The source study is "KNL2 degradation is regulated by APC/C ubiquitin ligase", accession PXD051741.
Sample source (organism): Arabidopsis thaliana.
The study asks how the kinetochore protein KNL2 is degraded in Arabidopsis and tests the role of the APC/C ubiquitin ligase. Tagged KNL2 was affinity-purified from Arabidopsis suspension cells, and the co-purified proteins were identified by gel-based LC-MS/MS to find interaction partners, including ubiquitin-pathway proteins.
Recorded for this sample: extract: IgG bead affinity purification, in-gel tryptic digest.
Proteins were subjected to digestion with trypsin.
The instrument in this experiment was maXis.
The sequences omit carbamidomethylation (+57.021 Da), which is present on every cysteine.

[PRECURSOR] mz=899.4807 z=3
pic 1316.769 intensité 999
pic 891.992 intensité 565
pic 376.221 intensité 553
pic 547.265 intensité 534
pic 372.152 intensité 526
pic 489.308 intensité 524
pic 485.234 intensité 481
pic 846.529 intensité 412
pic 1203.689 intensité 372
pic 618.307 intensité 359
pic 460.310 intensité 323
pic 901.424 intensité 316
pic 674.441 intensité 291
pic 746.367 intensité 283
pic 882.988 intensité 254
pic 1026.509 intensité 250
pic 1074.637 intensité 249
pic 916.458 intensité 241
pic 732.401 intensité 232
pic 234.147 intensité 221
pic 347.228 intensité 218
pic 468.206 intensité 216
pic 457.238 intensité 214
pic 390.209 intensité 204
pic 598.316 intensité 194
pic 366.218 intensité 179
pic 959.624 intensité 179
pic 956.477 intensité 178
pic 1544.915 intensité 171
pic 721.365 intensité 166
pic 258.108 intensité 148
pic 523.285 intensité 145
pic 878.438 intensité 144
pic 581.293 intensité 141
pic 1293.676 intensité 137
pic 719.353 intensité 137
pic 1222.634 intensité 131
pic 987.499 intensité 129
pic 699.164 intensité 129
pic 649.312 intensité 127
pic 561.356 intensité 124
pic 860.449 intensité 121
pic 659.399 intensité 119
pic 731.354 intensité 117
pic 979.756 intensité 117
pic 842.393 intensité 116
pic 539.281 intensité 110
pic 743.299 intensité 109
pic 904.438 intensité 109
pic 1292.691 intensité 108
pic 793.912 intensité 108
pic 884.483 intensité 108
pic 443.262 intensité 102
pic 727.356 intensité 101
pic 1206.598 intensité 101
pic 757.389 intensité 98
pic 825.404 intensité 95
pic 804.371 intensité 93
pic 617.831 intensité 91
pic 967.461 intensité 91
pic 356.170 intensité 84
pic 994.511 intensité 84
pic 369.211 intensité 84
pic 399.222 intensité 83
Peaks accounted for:
b3 376.22
y5 547.27
b4 489.31
y6 618.31
y7 746.37
y9 916.46
y10 987.50
Peptide candidates:
- VYLLPEFQFVQVFVAGLQAPSMGR [0.90]
Formula: C128H194N30O32S; Calculated mass: 2695.4196 Da; Bond coverage: 7 of 23; Precursor neutral mass: 2695.420 Da; Stretches of unproven order: V1-L3, P5-V14, G16-L17, P20-R24